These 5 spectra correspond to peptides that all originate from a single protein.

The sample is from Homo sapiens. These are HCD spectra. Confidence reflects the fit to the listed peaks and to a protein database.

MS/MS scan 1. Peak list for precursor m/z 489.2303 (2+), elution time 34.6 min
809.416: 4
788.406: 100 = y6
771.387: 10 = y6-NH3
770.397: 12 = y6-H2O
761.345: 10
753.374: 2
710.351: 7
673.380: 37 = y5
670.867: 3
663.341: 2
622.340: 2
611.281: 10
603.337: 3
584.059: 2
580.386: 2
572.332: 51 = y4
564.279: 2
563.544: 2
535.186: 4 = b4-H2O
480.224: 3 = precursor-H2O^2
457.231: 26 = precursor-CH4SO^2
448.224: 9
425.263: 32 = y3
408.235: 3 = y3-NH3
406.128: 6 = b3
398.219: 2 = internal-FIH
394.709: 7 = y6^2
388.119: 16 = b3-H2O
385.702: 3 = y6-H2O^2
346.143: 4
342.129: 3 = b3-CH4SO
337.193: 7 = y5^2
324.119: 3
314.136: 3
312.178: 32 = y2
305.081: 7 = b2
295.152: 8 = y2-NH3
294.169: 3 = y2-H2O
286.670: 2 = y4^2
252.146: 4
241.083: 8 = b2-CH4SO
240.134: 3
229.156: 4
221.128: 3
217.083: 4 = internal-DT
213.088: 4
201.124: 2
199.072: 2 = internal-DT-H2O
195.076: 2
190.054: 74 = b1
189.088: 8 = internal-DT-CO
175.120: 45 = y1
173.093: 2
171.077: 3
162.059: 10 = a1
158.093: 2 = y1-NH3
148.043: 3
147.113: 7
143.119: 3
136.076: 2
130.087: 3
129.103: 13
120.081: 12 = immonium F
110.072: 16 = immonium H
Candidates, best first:
#1 [Acetyl]-M[Oxidation]DTFIHR (confidence 99%)

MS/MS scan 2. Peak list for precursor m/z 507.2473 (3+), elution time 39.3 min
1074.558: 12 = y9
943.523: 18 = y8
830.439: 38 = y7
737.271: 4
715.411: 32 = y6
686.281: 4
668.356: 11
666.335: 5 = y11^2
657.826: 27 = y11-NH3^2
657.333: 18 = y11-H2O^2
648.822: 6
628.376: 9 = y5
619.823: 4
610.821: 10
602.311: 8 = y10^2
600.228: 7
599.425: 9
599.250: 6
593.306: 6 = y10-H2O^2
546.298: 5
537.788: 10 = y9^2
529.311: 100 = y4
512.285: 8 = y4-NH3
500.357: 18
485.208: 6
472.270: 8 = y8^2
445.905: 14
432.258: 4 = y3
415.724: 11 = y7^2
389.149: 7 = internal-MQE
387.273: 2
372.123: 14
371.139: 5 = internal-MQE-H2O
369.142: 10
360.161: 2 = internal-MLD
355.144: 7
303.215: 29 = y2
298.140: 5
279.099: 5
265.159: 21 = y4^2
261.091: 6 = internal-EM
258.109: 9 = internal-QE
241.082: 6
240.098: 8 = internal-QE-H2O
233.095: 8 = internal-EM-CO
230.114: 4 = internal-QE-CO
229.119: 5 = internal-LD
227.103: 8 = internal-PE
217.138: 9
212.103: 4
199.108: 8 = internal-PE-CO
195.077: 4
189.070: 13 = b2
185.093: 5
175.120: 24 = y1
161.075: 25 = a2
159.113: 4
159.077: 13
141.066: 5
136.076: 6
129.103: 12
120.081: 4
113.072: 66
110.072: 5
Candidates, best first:
#1 GMQEMLDSVPEKR (confidence 99%)

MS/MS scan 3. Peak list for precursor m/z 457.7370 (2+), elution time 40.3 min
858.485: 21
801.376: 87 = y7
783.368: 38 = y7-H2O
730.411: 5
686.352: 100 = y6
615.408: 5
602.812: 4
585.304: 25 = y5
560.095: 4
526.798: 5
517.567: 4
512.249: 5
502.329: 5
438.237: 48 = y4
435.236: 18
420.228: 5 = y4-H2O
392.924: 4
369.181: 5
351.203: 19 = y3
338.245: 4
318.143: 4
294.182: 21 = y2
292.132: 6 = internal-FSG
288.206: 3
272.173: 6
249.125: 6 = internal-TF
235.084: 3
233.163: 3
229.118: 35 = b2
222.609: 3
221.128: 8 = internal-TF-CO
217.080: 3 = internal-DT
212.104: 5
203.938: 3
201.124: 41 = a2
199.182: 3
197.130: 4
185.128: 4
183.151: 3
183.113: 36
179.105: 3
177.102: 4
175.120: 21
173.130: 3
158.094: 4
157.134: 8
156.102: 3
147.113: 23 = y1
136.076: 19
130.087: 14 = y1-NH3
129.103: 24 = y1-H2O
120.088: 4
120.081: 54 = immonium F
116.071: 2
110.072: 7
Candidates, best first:
#1 LDTFSGFK (confidence 99%)

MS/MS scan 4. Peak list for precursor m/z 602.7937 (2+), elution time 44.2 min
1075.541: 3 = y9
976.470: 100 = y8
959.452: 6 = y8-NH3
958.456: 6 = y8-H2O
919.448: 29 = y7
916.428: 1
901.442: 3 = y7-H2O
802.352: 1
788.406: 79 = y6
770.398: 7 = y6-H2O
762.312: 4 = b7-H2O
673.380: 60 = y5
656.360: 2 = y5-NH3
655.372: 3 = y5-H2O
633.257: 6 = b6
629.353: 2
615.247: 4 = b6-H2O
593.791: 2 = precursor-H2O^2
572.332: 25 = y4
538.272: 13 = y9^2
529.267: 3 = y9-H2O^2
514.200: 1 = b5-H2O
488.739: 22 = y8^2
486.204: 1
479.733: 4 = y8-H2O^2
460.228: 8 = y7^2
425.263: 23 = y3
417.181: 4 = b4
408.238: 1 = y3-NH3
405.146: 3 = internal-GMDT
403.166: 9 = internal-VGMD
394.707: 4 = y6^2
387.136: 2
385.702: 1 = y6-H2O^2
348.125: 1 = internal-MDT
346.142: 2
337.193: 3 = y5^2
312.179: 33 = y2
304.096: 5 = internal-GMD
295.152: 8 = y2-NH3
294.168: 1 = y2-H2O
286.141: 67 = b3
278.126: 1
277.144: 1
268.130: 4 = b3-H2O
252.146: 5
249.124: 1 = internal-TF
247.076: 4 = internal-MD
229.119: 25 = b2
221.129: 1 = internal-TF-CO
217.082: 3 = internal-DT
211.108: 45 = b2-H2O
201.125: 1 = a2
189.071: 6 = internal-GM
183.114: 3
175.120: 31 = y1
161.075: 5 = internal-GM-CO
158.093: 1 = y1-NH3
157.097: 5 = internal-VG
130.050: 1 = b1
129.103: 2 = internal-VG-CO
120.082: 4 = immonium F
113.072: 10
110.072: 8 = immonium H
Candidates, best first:
#1 [Acetyl]-SVGMDTFIHR (confidence 99%)

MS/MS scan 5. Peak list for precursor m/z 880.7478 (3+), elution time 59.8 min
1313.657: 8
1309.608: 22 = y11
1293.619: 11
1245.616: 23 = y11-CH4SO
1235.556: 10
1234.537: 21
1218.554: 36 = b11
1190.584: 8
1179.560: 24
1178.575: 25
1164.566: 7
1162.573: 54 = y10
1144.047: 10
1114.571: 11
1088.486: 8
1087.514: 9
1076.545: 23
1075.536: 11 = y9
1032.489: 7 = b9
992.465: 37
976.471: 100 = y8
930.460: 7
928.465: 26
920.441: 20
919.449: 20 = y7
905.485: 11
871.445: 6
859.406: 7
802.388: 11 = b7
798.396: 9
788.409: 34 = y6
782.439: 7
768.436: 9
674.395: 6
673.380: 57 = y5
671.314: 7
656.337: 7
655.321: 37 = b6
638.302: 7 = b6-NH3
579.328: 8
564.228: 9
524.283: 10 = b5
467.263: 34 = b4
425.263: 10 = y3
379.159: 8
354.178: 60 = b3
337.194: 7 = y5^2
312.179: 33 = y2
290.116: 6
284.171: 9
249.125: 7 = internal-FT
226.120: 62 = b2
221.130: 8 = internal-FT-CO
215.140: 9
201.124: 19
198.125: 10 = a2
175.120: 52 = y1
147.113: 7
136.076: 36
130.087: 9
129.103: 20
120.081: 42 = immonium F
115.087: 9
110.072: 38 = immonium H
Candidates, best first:
#1 PQQLGMFTEGELM[Oxidation]SVGMDTFIHR (confidence 99%)

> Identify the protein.
Serine/threonine-protein kinase STK11 (STK11, Q15831).

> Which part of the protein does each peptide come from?
PQQLGMFTEGELMSVGMDTFIHR (6-28), SVGMDTFIHR (19-28), MDTFIHR (22-28), GMQEMLDSVPEKR (135-147), LDTFSGFK (228-235).

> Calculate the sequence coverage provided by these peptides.
Coverage: 44 of 433 residues, 10%.